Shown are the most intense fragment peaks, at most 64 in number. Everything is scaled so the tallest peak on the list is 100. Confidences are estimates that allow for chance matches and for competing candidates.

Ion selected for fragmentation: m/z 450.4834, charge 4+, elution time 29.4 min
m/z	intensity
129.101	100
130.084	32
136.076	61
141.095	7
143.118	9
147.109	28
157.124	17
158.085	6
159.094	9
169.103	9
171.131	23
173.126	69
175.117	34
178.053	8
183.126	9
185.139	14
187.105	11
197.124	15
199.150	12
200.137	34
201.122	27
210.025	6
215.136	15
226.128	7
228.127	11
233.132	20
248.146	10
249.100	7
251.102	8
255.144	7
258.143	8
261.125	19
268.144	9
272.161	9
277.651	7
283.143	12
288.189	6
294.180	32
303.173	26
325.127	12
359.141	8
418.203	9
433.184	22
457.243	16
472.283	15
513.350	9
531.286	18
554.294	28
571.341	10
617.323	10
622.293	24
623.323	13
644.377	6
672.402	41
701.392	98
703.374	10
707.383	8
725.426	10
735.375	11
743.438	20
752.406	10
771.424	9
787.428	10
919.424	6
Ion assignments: 129.10 (y1-H2O) | 130.08 (y1-NH3) | 136.08 (imm. Y) | 277.65 (y4++) | 294.18 (y2) | 457.24 (y3) | 554.29 (y4) | 622.29 (b5-NH3) | 735.38 (b6-NH3) | 752.41 (b6) | 919.42 (y7)
Best match: QRPAE[+57.0215]IKDYSPYFK
Reliability: speculative, 30%
Measured neutral mass: 1797.904 Da

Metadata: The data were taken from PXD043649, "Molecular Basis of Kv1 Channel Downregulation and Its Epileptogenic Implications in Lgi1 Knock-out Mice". Organism of origin: Mus musculus. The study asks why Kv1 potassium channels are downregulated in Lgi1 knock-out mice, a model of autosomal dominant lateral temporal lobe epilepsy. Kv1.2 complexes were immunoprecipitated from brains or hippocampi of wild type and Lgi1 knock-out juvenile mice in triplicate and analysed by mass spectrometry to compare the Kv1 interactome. Sample conditions: extract: anti-Kv1.2 immunoprecipitate (CHAPS-solubilised). The digesting enzyme was trypsin. These spectra were measured on Q Exactive.